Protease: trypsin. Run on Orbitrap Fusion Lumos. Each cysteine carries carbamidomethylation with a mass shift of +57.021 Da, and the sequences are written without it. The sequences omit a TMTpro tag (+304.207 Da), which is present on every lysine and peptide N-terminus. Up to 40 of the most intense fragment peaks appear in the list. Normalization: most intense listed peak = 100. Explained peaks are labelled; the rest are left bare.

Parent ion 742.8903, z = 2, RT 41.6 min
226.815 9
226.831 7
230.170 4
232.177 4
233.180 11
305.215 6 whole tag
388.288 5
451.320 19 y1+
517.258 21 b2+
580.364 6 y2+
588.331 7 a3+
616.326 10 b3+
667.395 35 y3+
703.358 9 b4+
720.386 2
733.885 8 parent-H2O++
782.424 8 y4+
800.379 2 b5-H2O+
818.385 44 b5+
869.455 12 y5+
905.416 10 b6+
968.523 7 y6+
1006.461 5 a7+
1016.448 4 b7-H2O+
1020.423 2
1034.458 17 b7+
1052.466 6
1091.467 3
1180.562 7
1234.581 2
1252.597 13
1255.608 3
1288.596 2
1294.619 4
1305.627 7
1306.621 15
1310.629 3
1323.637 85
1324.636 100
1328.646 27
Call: N[Ammonia-loss]DVSDSEK, probability 0.75